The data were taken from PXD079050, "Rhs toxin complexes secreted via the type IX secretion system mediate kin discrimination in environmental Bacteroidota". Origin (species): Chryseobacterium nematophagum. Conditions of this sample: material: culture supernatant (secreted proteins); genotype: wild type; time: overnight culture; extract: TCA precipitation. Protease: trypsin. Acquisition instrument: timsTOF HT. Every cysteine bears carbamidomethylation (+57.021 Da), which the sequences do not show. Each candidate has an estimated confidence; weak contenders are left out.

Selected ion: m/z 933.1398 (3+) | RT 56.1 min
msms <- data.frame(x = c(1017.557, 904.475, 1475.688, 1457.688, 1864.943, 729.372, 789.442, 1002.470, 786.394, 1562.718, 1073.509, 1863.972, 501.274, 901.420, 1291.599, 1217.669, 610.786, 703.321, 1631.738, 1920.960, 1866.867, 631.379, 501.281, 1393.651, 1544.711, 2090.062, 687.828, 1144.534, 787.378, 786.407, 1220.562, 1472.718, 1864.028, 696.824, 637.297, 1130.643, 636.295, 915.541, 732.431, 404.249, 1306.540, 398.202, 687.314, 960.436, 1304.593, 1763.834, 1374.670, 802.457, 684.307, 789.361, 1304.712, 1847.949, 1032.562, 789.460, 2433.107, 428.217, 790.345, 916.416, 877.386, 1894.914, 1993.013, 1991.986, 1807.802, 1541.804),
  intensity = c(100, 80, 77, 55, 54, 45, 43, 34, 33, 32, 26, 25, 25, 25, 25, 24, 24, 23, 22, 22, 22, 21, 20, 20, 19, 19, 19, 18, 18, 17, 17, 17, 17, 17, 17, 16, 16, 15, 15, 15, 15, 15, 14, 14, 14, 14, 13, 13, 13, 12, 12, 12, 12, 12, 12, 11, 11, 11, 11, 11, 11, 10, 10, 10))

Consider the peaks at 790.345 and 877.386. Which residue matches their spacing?
A gap of 87.041 fits serine (S), residue mass 87.032.

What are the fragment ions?
398.202 -> b5-18, 404.249 -> y4, 631.379 -> y6, 703.321 -> b8, 732.431 -> y7, 789.442 -> y8, 790.345 -> b9, 877.386 -> b10, 904.475 -> y9, 960.436 -> b11-18, 1017.557 -> y10, 1073.509 -> b12-18, 1130.643 -> y11, 1217.669 -> y12, 1220.562 -> b13, 1291.599 -> b14, 1304.712 -> y13, 1475.688 -> b16-18, 1562.718 -> b17-18

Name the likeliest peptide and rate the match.
ATVSGTADSSTIEATTSSIIDGTNLLSGK (0.99)